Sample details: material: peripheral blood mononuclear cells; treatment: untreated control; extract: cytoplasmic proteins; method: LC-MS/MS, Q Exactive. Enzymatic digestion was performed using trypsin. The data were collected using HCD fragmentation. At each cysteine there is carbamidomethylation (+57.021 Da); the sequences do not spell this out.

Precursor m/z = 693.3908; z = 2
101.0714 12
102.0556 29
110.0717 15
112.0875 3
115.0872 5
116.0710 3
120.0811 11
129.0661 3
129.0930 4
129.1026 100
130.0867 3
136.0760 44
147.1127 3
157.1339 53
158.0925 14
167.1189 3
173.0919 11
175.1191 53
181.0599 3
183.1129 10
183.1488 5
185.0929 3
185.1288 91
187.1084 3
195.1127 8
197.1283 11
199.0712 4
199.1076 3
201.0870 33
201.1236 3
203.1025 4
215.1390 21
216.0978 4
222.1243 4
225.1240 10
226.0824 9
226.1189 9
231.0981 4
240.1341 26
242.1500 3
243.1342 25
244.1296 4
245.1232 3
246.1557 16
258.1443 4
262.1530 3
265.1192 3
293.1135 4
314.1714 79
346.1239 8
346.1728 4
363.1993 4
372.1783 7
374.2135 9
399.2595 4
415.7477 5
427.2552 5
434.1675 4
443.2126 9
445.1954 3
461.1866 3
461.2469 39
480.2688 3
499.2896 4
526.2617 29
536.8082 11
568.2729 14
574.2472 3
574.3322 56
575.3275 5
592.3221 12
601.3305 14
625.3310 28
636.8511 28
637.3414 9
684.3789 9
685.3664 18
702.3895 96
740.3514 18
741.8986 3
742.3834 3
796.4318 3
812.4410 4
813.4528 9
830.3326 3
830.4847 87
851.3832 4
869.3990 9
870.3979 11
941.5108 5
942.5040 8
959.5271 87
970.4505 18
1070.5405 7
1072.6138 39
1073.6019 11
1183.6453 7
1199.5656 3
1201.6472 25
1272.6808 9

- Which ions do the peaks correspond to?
  175.1191 → y1
246.1557 → y2
374.2135 → y3
461.2469 → y4
574.3322 → y5
702.3895 → y6
830.4847 → y7
415.7477 → y7^2
959.5271 → y8
480.2688 → y8^2
1072.6138 → y9
536.8082 → y9^2
1201.6472 → y10
601.3305 → y10^2
1272.6808 → y11
636.8511 → y11^2
185.1288 → b2
314.1714 → b3
427.2552 → b4
158.0925 → y1-NH3
685.3664 → y6-NH3
813.4528 → y7-NH3
941.5108 → y8-H2O
942.5040 → y8-NH3
1183.6453 → y10-H2O
592.3221 → y10-H2O^2
167.1189 → b2-H2O
157.1339 → a2
399.2595 → a4
684.3789 → precursor-H2O^2
173.0919 → AE-CO internal
183.1129 → LS-H2O internal
201.0870 → AE internal
201.1236 → LS internal
215.1390 → EL-CO internal
216.0978 → SQ internal
225.1240 → EL-H2O internal
240.1341 → EK-H2O internal
242.1500 → QL internal
243.1342 → EL internal
258.1443 → EK internal
372.1783 → ELE internal
443.2126 → AELE internal
499.2896 → LEKQ internal
101.0714 → Q immonium
102.0556 → E immonium
112.0875 → R-NH3 immonium

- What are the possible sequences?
  IAELEKQLSQAR
Assignment confidence: 0.99

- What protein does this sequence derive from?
  Formin-like protein 1 (FMNL1, O95466), residues 426 to 437.

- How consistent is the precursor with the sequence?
  The deviation from the calculated m/z of 693.3910 is -0.3 ppm.

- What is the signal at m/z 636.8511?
  The peak at m/z 636.8511 is y11^2: the last 11 residues (AELEKQLSQAR), charge 2+.